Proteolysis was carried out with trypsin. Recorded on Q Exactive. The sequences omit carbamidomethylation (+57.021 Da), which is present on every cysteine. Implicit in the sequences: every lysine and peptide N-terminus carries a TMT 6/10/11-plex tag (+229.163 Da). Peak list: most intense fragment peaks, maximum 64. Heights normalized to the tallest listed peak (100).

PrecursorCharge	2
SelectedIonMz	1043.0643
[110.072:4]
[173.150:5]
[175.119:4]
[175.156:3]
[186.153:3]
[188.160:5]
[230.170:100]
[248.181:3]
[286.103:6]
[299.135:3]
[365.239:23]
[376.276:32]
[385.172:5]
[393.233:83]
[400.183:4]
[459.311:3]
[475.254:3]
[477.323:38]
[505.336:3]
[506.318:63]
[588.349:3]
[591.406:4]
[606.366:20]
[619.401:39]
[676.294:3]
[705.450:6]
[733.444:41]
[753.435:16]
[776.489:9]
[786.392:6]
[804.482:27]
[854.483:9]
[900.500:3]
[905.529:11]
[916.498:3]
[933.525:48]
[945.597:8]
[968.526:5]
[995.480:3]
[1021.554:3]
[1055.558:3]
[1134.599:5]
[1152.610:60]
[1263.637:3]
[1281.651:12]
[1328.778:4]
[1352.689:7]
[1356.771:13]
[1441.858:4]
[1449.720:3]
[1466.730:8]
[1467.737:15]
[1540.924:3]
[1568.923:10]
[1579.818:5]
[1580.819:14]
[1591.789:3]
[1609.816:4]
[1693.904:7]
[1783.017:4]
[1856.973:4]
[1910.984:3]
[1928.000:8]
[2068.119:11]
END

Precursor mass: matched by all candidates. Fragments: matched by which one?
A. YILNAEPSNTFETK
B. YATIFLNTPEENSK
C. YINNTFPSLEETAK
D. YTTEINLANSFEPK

The peptide is YILNAEPSNTFETK (A). A count of matched b and y ions gives 18 for A, 2 for B, 4 for C and 3 for D.

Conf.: 0.99
Interpreted peaks: 376.276 is y1+ | 477.323 is y2+ | 606.366 is y3+ | 753.435 is y4+ | 854.483 is y5+ | 968.526 is y6+ | 1055.558 is y7+ | 1152.610 is y8+ | 1281.651 is y9+ | 1352.689 is y10+ | 1466.730 is y11+ | 1579.818 is y12+ | 393.233 is b1+ | 506.318 is b2+ | 619.401 is b3+ | 733.444 is b4+ | 804.482 is b5+ | 933.525 is b6+ | 459.311 is y2-H2O+ | 1134.599 is y8-H2O+ | 1263.637 is y9-H2O+ | 916.498 is b6-NH3+ | 1591.789 is b12-NH3+ | 365.239 is a1+ | 591.406 is a3+ | 705.450 is a4+ | 776.489 is a5+ | 905.529 is a6+ | 299.135 is internal PSN | 385.172 is internal AEPS | 400.183 is internal PSNT | 676.294 is internal PSNTFE | 230.170 is tag ion